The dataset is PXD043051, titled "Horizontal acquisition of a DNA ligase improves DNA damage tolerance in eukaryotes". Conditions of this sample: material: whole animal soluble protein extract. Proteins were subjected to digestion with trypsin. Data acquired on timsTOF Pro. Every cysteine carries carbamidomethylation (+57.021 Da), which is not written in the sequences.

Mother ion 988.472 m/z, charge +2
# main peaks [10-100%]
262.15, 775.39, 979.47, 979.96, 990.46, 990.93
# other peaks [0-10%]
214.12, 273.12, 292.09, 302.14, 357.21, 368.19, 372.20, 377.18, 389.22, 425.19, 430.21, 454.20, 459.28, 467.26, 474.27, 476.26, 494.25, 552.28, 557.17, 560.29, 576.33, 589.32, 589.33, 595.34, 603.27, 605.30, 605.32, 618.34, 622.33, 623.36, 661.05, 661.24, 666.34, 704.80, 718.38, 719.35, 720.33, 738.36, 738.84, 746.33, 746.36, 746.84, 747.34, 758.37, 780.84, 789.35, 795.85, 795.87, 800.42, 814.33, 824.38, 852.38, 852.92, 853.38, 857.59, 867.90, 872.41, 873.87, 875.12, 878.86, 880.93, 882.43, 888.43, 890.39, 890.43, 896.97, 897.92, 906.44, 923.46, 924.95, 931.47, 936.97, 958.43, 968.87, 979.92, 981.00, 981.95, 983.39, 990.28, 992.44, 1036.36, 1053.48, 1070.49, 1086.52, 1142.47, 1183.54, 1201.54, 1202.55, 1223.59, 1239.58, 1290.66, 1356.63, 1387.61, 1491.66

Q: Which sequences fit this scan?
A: {"QGSIVHDSVYN(+0.98)GEIVDSR": 0.99}

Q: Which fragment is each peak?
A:
- 979.96: precursor-NH3++
- 979.47: precursor-H2O++
- 775.39: y7
- 262.15: y2
- 720.33: b7-NH3
- 747.34: y13++ iso2
- 795.87: y14++
- 622.33: b6
- 890.43: y8
- 1239.58: y11
- 923.46: b9
- 906.44: b9-NH3
- 746.84: y13++ iso1
- 719.35: b7-H2O
- 1086.52: b10
- 1053.48: y9
- 605.30: b6-NH3
- 377.18: y3
- 872.41: y8-H2O
- 746.33: y13++
- 1183.54: b11-H2O
- 824.38: b8
- 589.33: y5
- 1202.55: b11 iso1
- 718.38: y6
- 1201.54: b11
- 368.19: b4-H2O
- 758.37: y7-NH3
- 273.12: b3
- 357.21: int. GSIV
- 302.14: int. DSV
- 1491.66: y13
- 1387.61: b13
- 467.26: b5-H2O

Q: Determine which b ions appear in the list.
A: b3, b6, b8, b9, b10, b11 and b13.

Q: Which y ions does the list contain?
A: y2, y3, y5, y6, y7, y8, y9, y11, y13 and y14.